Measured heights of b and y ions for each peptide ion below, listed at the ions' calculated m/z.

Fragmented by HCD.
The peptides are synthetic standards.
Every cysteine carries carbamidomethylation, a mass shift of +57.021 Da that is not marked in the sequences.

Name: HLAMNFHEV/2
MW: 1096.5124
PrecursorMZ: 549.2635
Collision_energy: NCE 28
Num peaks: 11
118.086 10 y1
251.150 100 b2
384.188 30 y3
426.203 64 b7(2+)
490.724 82 b8(2+)
567.271 11 b5
645.299 8 y5
714.339 72 b6
776.340 12 y6
847.377 92 y7
960.461 33 y8

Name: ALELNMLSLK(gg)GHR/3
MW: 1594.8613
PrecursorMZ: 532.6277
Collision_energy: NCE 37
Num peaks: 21
175.119 23 y1
185.128 43 b2
306.172 3 y4(2+)
312.178 9 y2
314.171 8 b3
362.714 3 y5(2+)
369.199 46 y3
406.230 10 y6(2+)
462.772 11 y7(2+)
528.293 12 y8(2+)
585.314 15 y9(2+)
611.337 34 y4
641.856 9 y10(2+)
642.853 1 b11(2+)
672.339 1 b6
706.377 6 y11(2+)
724.421 26 y5
811.453 100 y6
924.537 48 y7
1055.578 17 y8
1169.621 13 y9

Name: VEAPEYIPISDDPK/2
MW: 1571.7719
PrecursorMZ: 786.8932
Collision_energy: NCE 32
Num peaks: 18
147.113 3 y1
229.118 55 b2
244.166 49 y2
300.155 10 b3
359.193 4 y3
474.219 2 y4
561.251 11 y5
637.319 10 y11(2+)
672.838 2 y12(2+)
674.336 3 y6
689.314 3 b6
771.388 100 y7
802.398 2 b7
884.472 14 y8
1047.536 15 y9
1176.578 7 y10
1273.631 11 y11
1344.668 3 y12

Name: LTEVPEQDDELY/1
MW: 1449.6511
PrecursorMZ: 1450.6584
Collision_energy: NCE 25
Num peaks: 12
344.182 2 b3
443.250 3 b4
669.345 1 b6
782.320 4 y6
797.404 5 b7
912.431 3 b8
1008.416 100 y8
1027.458 3 b9
1107.484 9 y9
1156.500 13 b10
1236.527 2 y10
1269.584 18 b11

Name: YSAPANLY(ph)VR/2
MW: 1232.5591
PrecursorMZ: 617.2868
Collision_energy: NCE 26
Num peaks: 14
175.119 1 y1
251.103 6 b2
274.187 1 y2
322.140 2 b3
456.721 100 y7(2+)
492.239 40 y8(2+)
517.217 7 y3
535.755 2 y9(2+)
630.301 5 y4
744.344 11 y5
815.381 9 y6
912.434 49 y7
983.471 8 y8
1070.503 4 y9

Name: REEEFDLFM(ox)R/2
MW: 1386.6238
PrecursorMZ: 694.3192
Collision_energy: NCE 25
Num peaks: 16
175.119 15 y1
286.151 5 b2
415.194 8 b3
533.746 2 b8(2+)
544.236 11 b4
582.307 71 y4
691.305 5 b5
697.334 2 y5
806.332 100 b6
844.402 7 y6
919.416 11 b7
973.445 6 y7
1066.484 14 b8
1102.487 4 y8
1213.519 12 b9
1231.530 8 y9

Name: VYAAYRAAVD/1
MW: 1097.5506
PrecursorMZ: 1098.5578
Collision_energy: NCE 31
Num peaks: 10
263.139 11 b2
334.176 29 b3
405.213 25 b4
531.289 11 y5
568.277 7 b5
694.352 7 y6
724.378 48 b6
795.415 9 b7
866.452 18 b8
965.520 100 b9

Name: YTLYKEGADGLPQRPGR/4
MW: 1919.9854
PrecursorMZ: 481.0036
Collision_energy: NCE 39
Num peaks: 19
175.119 12 y1
232.140 1 y2
265.118 8 b2
329.193 21 y3
355.706 28 y6(2+)
378.202 1 b3
412.248 3 y7(2+)
440.759 100 y8(2+)
460.916 10 y13(3+)
485.294 1 y4
498.273 12 y9(2+)
533.791 10 y10(2+)
562.302 62 y11(2+)
626.823 82 y12(2+)
690.871 35 y13(2+)
710.406 13 y6
772.402 18 y14(2+)
828.944 1 y15(2+)
880.511 6 y8

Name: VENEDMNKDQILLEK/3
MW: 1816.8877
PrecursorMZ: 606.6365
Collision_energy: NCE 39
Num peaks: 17
147.113 100 y1
229.118 63 b2
276.155 64 y2
343.161 7 b3
389.239 56 y3
472.204 3 b4
493.798 5 y8(2+)
502.324 44 y4
550.819 3 y9(2+)
615.408 14 y5
673.853 3 y11(2+)
743.466 10 y6
795.396 2 y13(2+)
858.493 20 y7
986.588 8 y8
1100.631 7 y9
1231.672 5 y10

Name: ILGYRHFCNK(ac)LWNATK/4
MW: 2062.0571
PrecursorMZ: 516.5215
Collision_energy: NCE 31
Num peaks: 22
147.113 19 y1
227.175 15 b2
248.160 26 y2
284.197 13 b3
310.164 3 y5(2+)
319.198 28 y3
433.241 55 y4
444.561 8 b10(3+)
524.263 7 b8(2+)
544.282 4 b12(3+)
581.285 27 b9(2+)
582.296 6 b13(3+)
603.361 2 b5
612.970 9 y14(3+)
619.320 100 y5
650.665 8 y15(3+)
666.338 100 b10(2+)
722.880 13 b11(2+)
732.404 17 y6
740.420 7 b6
887.489 6 b7
1161.562 3 b9

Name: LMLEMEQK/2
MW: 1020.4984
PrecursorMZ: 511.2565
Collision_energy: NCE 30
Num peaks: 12
147.113 3 y1
245.132 29 b2
275.171 11 y2
358.216 3 b3
389.194 2 y6(2+)
404.214 5 y3
454.714 1 y7(2+)
487.258 2 b4
535.254 20 y4
664.297 28 y5
777.381 100 y6
908.422 28 y7

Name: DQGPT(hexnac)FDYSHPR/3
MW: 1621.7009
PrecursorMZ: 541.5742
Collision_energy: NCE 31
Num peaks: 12
175.119 8 y1
244.093 100 b2
272.172 99 y2
301.114 29 b3
387.680 6 y6(2+)
409.231 23 y3
461.214 21 y7(2+)
496.263 33 y4
659.326 67 y5
661.804 4 y9(2+)
774.353 78 y6
921.421 63 y7

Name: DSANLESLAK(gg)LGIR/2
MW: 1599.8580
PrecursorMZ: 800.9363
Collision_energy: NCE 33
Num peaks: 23
175.119 10 y1
203.066 13 b2
274.103 7 b3
288.203 4 y2
345.224 26 y3
388.146 27 b4
458.309 26 y4
501.230 20 b5
550.825 1 y9(2+)
607.367 2 y10(2+)
630.273 3 b6
664.388 1 y11(2+)
700.446 26 y5
717.305 2 b7
771.484 53 y6
830.389 1 b8
884.568 30 y7
901.426 1 b9
971.600 99 y8
1100.642 100 y9
1213.726 31 y10
1327.769 13 y11
1398.806 2 y12

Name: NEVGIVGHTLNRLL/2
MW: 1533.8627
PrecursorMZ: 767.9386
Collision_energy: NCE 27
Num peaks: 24
244.093 67 b2
343.161 39 b3
400.183 56 b4
401.287 6 y3
511.809 11 y9(2+)
513.267 33 b5
515.330 11 y4
568.351 6 y10(2+)
596.862 39 y11(2+)
612.335 11 b6
628.414 11 y5
645.849 17 b12(2+)
646.396 72 y12(2+)
702.391 39 b13(2+)
710.917 11 y13(2+)
729.462 28 y6
806.416 11 b8
866.521 28 y7
907.463 6 b9
923.542 100 y8
1022.611 83 y9
1135.695 11 y10
1192.716 61 y11
1291.784 17 y12